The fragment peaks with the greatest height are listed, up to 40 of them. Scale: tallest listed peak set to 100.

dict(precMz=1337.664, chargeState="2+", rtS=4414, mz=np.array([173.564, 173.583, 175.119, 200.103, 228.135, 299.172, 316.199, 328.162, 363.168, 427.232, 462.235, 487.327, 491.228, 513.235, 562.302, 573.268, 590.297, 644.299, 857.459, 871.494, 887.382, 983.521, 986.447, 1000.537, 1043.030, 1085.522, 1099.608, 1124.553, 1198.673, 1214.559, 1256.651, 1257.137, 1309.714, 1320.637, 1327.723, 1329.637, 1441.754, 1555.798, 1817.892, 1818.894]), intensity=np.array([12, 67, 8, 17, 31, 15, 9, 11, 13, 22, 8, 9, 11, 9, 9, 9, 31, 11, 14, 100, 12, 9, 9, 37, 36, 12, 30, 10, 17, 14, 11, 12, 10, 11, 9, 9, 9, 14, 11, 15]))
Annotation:
m/z 200.103: internal-QA
m/z 228.135: b2
m/z 299.172: b3
m/z 328.162: internal-QAQ
m/z 363.168: internal-AQY
m/z 427.232: b4
m/z 487.327: y4
m/z 491.228: internal-QAQY
m/z 513.235: internal-PSAEQ
m/z 562.302: a5
m/z 573.268: b5-NH3
m/z 590.297: b5
m/z 857.459: b8
m/z 871.494: y8
m/z 983.521: y9-NH3
m/z 1000.537: y9
m/z 1043.030: y19++
m/z 1099.608: y10
m/z 1124.553: y20++
m/z 1198.673: y11
m/z 1309.714: y12-H2O
m/z 1327.723: y12
m/z 1329.637: b12-H2O
m/z 1441.754: y13
m/z 1555.798: y14
m/z 1817.892: y16
m/z 1818.894: y16 isotope
Proposed peptide: VQAQYPGIC(mmts)INNEVVEPSAEQIVK
Confidence: 99%
Monoisotopic mass: 2673.3142 Da
Share of listed intensity explained: 73%
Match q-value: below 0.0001
Source protein: Histamine N-methyltransferase (Hnmt, Q91VF2)
Residues: 74-97
Protein's organism: Mus musculus

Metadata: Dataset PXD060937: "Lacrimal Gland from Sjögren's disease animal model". The biological material was derived from Mus musculus. Sample conditions: material: lacrimal gland; strain: BALB/c; health: healthy control; time: 38 weeks of age; extract: urea lysate, S-Trap tryptic digest. Enzyme: trypsin. Instrument and fragmentation method: Orbitrap Fusion ETD, HCD.